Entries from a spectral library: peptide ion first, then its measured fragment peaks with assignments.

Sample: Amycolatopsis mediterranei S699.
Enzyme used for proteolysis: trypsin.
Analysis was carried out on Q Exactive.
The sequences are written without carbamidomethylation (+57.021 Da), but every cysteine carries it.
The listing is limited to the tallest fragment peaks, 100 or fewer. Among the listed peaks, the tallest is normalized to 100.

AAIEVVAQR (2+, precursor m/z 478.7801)
69.07 3
70.03 2
70.07 9
72.08 7 immonium V
74.06 3
84.04 3 immonium E-H2O
84.08 3
86.10 100 immonium L/I
87.06 2
88.04 2
101.07 15 immonium Q
102.06 3 immonium E
110.07 6
112.09 1 immonium R-NH3
115.09 10 a2
120.08 2
123.04 3
129.10 4
131.08 1
136.08 8
143.08 9 b2
143.12 2
147.11 2
150.05 3
157.13 8 internal-AI-CO
158.09 2 y1-NH3
159.08 2
169.13 4
173.06 1
175.12 17 y1
178.05 4
181.10 1
185.13 7 internal-AI
197.13 3
199.11 1
199.18 2
200.10 2 internal-AQ
201.09 1
201.12 2 internal-EV-CO
207.80 2
211.14 4
214.15 29
215.14 9 internal-IE-CO
229.12 3 internal-EV
242.15 6
243.13 15 internal-IE
256.17 7 b3
267.11 1
272.13 2
274.10 1
286.15 2 y2-NH3
288.20 3
303.18 4 y2
305.67 5
310.18 1
314.17 2 internal-AIE
342.20 3 internal-IEV
347.20 2
357.19 3 y3-NH3
371.19 2
374.21 13 y3
383.22 2
385.21 5 b4
412.23 2
442.28 1
446.27 2
456.27 2
473.28 27 y4
484.27 1 b5
493.26 1
500.28 3
513.27 2
530.28 9
571.32 3
572.35 34 y5
610.33 10
645.31 6
683.38 4 y6-H2O
686.35 3
701.39 40 y6
716.35 21
725.36 1
772.40 2
814.48 7 y7
829.43 3
Confidence: 99%

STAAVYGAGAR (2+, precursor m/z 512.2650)
72.08 27 immonium V
74.06 4 immonium T
84.04 5
84.08 10
86.10 12
98.06 3
110.07 3
115.09 4 internal-AA-CO
116.07 9
120.08 3
129.10 19
130.09 3
136.08 9 immonium Y
143.08 14 internal-AA
143.12 4 internal-AV-CO
145.10 3 internal-TA-CO
147.11 2
154.09 2
161.09 17 a2
171.08 35 b2-H2O
171.11 3 internal-AV
173.09 3 internal-TA
175.12 15 y1
189.09 14 b2
197.09 3
197.13 15
200.10 2 internal-AGA
207.84 15
226.16 3
242.11 49 b3-H2O
242.15 4 internal-AAV
260.12 23 b3
288.19 4
303.17 8 a4
313.15 10 b4-H2O
331.16 35 b4
374.21 9 y4
394.21 3
412.22 3 b5-H2O
414.21 3 y5-NH3
431.24 38 y5
549.28 3
577.26 3 y6-NH3
594.30 100 y6
693.37 54 y7
755.33 3
764.40 40 y8
835.44 35 y9
Confidence: 99%

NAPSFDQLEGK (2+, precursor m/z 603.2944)
84.08 3 immonium K-NH3
86.10 11 immonium L/I
87.06 2 a1
88.04 7 immonium D
92.02 2
98.02 2
99.06 2
113.07 8
115.05 2
120.08 2 immonium F
129.10 10 y1-H2O
141.07 19
141.10 2
147.11 3 y1
153.61 2
157.10 14 internal-PS-CO
158.08 3
158.09 63 a2
167.08 2 internal-PS-H2O
169.13 2
175.12 2
178.05 100
185.09 17 internal-PS
186.09 22 b2
186.12 2 y2-H2O
204.13 23 y2
208.84 8
210.03 10
212.02 2
246.16 9
283.14 3 b3
314.15 2 internal-PSF-H2O
315.16 7 y3-H2O
332.16 2 internal-PSF
333.18 7 y3
391.16 2 internal-FDQ
446.26 7 y4
447.19 11
464.21 2
501.75 3 y9-H2O++
510.75 66 y9++
557.29 3 y5-NH3
574.32 9 y5
575.24 8 internal-PSFDQ
688.33 5 internal-PSFDQL
689.34 18 y6
750.36 3
806.90 8
817.37 7
836.42 26 y7
856.43 3
905.43 5 y8-H2O
923.44 47 y8
933.43 3
960.48 5
1002.49 3 y9-H2O
1020.50 52 y9
1101.50 6
Confidence: 99%

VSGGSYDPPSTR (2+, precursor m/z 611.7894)
136.08 4 immonium Y
141.10 1
145.06 1 internal-SG
159.11 8 a2
169.10 2 b2-H2O
175.12 3 y1
187.11 9 b2
202.08 4 internal-SGG
207.99 3
210.02 2
223.11 1
226.12 3 b3-H2O
271.10 3
279.15 4
289.11 2 internal-SGGS
301.15 2 b4
366.13 2 internal-SYD
370.17 3 b5-H2O
434.17 3
452.18 1
460.25 3 y4
462.16 3
480.17 2
539.29 2 y5-H2O
540.28 2 y5-NH3
557.30 100 y5
567.20 2
672.33 6 y6
835.38 4
922.43 2 y8
979.45 2 y9
1036.47 9 y10
1123.50 6 y11
Confidence: 99%

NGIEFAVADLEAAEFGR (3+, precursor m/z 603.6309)
172.07 14 b2
178.05 100
210.02 12
271.14 12
285.15 19 b3
379.21 22 y3
508.25 12 y4
579.28 56 y5
632.30 13 b6
650.32 83 y6
730.30 13
779.36 57 y7
1007.46 15
Confidence: 99%